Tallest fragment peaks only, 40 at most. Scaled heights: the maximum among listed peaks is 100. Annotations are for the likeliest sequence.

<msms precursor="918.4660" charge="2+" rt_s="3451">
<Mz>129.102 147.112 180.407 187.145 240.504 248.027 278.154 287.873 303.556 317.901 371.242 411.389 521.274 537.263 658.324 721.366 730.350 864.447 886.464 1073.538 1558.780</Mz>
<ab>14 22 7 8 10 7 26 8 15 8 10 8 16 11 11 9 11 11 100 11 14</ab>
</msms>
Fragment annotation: y1 at 147.112; y2 at 278.154; y5 at 521.274; y8 at 864.447; b3 at 371.242; b6 at 730.350; b9 at 1073.538; b9++ at 537.263; b11++ at 658.324; b14 at 1558.780; y1-H2O at 129.102; b13-H2O++ at 721.366; a2 at 187.145; p-CH4SO++ at 886.464
Top candidate: TIRPM(+15.99)DIETIEGSVMK
Posterior probability: 90%
Chemical formula: C77H134N20O27S2 | Theoretical neutral mass: 1834.9169 Da | Bonds covered: 7 of 15 | From protein: Pyruvate dehydrogenase E1 component subunit beta, mitochondrial (PDHB, P11966) | Residues: 270-285 | Order not fixed by the main ion series: T1-R3, P4-D6, I7-E8, I10-E11, G12-V14

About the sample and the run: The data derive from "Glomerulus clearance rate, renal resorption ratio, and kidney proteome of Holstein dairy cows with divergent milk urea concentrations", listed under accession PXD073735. Derived from Bos taurus. Conditions of this sample: strain: German Holstein; material: kidney cortex and medulla; medium: total mixed ration, 15% crude protein. The digestion used trypsin. Data acquired on Q Exactive HF.